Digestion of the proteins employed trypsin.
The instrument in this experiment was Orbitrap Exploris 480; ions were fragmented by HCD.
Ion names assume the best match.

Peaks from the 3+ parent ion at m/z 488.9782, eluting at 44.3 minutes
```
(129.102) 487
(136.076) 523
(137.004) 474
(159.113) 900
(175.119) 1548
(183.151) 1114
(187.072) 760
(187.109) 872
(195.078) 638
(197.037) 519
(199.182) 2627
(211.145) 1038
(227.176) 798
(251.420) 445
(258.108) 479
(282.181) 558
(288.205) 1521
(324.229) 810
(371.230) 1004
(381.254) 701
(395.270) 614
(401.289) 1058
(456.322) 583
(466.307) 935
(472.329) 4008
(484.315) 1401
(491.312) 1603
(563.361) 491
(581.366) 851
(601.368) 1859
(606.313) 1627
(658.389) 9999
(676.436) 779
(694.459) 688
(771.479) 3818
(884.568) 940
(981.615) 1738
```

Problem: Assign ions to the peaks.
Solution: 175.119 (y1 +R), 288.205 (y2 +I), 401.289 (y3 +I), 472.329 (y4 +A), 601.368 (y5 +E), 658.389 (y6 +G), 771.479 (y7 +L), 884.568 (y8 +L), 981.615 (y9 +P), 491.312 (y9++), 227.176 (b2 +IL), 484.315 (b5 +SVA), 581.366 (b6 +P), 694.459 (b7 +L), 395.270 (b4-H2O), 466.307 (b5-H2O), 563.361 (b6-H2O), 676.436 (b7-H2O), 199.182 (a2), 456.322 (a5), 159.113 (int. SV-CO), 183.151 (int. PL-CO), 187.072 (int. GE), 187.109 (int. SV), 211.145 (int. PL), 258.108 (int. GEA), 282.181 (int. APL), 324.229 (int. PLL), 371.230 (int. LSVA), 381.254 (int. VAPL)

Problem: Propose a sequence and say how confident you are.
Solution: ILSVAPLLGEAIIR
Confidence: confident
Could also be: none

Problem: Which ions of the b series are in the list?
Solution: b2, b5, b6 and b7.